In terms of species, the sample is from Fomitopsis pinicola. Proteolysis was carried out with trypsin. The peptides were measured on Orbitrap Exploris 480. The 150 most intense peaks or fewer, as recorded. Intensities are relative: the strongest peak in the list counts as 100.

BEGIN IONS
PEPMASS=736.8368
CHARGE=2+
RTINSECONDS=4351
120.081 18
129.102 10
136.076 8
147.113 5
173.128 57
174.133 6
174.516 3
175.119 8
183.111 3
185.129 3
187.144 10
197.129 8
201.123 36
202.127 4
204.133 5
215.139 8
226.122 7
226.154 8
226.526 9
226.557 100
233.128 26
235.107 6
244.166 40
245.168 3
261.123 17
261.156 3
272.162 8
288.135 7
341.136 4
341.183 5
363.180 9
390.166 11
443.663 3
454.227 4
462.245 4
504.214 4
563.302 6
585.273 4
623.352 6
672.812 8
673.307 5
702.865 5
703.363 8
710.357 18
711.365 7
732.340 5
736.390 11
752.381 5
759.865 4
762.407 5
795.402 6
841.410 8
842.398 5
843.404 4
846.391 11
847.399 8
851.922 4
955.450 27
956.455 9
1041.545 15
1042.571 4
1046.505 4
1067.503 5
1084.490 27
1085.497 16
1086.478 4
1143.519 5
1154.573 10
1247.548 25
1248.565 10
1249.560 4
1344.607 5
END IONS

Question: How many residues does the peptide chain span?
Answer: The peptide is 13 residues long.

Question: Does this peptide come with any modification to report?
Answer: No modification to report.

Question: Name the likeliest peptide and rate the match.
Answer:
#1 GAPYENMFTVGMR, probability 99%

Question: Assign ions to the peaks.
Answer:
1084.490: y9
955.450: y8
1247.548: y10
710.357: y6
120.081: imm(F)
1085.497: y9 iso1
390.166: PYE internal
956.455: y8 iso1
363.180: y3
175.119: y1
672.812: y11²⁺
841.410: y7
136.076: imm(Y)
711.365: y6 iso1
288.135: VGM internal
226.122: b3
563.302: y5
1344.607: y11
462.245: y4

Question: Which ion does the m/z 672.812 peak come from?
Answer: The ion y11²⁺ gives the peak at m/z 672.812; it corresponds to the last 11 residues (PYENMFTVGMR), charge 2+.

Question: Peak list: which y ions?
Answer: y1, y3, y4, y5, y6, y7, y8, y9, y10 and y11.